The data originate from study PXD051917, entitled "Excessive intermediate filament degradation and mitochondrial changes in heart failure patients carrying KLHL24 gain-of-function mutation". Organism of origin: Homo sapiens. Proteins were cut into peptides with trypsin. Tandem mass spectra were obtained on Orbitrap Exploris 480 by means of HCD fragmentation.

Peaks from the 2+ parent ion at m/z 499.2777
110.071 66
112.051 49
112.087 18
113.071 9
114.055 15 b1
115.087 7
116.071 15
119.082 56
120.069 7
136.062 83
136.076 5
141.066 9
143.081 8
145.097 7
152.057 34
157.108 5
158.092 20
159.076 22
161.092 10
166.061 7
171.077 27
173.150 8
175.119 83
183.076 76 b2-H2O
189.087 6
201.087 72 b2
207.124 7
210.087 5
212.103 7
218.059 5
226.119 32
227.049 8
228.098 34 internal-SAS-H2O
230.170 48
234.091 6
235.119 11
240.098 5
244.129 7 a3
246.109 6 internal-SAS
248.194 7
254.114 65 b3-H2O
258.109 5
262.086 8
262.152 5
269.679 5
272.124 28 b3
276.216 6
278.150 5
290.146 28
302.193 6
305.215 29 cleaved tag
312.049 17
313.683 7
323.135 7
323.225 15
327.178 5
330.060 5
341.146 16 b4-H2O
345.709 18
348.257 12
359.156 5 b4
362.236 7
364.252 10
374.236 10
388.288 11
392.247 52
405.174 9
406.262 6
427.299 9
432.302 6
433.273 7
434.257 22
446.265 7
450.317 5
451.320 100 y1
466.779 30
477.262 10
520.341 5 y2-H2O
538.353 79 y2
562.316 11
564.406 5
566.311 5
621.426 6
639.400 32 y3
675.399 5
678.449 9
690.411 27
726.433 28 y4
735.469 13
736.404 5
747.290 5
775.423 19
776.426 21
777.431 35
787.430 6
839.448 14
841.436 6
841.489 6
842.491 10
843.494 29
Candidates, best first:
  (ac)-ASASTSK(tmtpro) - 0.99
Monoisotopic mass: 996.5412 Da; Precursor error: -0.4 ppm; Share of listed intensity explained: 32%; Bond coverage: 6 of 6; Residues the ladder does not order: none